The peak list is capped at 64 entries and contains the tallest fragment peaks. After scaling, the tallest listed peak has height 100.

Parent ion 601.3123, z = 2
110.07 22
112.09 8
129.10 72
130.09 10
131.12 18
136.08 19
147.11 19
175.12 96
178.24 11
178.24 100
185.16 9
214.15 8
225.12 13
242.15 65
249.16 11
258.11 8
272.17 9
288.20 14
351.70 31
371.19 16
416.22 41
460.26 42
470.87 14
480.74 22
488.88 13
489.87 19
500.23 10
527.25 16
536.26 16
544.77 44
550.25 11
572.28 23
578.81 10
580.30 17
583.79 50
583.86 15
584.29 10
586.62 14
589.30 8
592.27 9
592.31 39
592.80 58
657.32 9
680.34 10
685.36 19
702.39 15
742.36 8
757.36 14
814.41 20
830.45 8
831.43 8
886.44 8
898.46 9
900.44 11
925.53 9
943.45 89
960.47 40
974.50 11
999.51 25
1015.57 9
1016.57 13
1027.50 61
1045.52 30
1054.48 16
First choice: LQEELERER
Confidence in the match: 90%
Mass error: +0.2 ppm | Cleavages seen: 8 of 8 | Precursor neutral mass: 1200.610 Da | Order not shown by the fragments: none
Fragment annotation:
y1: 175.12
y3: 460.26
y4: 589.30
y5: 702.39
y5(2+): 351.70
y6: 831.43
y6(2+): 416.22
y7: 960.47
y7(2+): 480.74
y8(2+): 544.77
b2: 242.15
b3: 371.19
b4: 500.23
b6: 742.36
b7: 898.46
b8: 1027.50
y4-NH3: 572.28
y5-NH3: 685.36
y6-NH3: 814.41
y7-NH3: 943.45
y8-NH3(2+): 536.26
b2-NH3: 225.12
a2: 214.15
a8: 999.51
prec-H2O(2+): 592.31
prec-NH3(2+): 592.80
int. QE: 258.11
Imm-R-NH3: 112.09

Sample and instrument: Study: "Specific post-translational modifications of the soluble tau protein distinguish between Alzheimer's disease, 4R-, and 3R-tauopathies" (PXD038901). Source species: Homo sapiens. Recorded for this sample: material: post mortem brain cortex. Proteolytic enzyme: trypsin. The measurements used Orbitrap Fusion Lumos as the mass spectrometer and HCD for fragmentation.